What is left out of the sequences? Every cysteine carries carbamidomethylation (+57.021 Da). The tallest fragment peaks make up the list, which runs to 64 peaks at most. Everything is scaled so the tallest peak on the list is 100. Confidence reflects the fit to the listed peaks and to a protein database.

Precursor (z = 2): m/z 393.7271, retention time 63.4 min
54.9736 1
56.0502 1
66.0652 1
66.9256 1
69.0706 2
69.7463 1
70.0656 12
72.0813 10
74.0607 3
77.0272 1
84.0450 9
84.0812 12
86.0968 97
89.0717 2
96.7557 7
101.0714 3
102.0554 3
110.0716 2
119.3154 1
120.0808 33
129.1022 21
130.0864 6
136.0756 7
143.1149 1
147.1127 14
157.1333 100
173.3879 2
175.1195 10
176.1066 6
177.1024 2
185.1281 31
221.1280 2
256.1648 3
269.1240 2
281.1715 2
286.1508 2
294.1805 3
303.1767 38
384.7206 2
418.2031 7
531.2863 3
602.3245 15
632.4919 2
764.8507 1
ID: AIALDQR
Estimated confidence: near certain
PTMs: none; Monoisotopic mass: 785.4396 Da; Bonds covered: 5 of 6; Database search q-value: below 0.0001; Protein: AB hydrolase-1 domain-containing protein (TRIADDRAFT_64238, B3S705); Observed mass: 785.440 Da; Residues the ladder does not order: A1-I2
Ion assignments:
54.9736 1 n/a
56.0502 1 n/a
66.0652 1 n/a
66.9256 1 n/a
69.0706 2 n/a
69.7463 1 n/a
70.0656 12 n/a
72.0813 10 n/a
74.0607 3 n/a
77.0272 1 n/a
84.0450 9 imm Q-NH3
84.0812 12 n/a
86.0968 97 imm L/I
89.0717 2 n/a
96.7557 7 n/a
101.0714 3 imm Q
102.0554 3 n/a
110.0716 2 n/a
119.3154 1 n/a
120.0808 33 n/a
129.1022 21 n/a
130.0864 6 n/a
136.0756 7 n/a
143.1149 1 n/a
147.1127 14 n/a
157.1333 100 a2
173.3879 2 n/a
175.1195 10 y1
176.1066 6 n/a
177.1024 2 n/a
185.1281 31 b2
221.1280 2 n/a
256.1648 3 b3
269.1240 2 n/a
281.1715 2 n/a
286.1508 2 y2-NH3
294.1805 3 n/a
303.1767 38 y2
384.7206 2 parent-H2O++
418.2031 7 y3
531.2863 3 y4
602.3245 15 y5
632.4919 2 n/a
764.8507 1 n/a

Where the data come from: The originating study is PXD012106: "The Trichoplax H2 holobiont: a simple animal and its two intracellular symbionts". The specimen is from Trichoplax sp. H2. Recorded for this sample: material: whole animals. The proteins were cleaved with trypsin. Acquisition details: instrument Q Exactive, fragmentation HCD.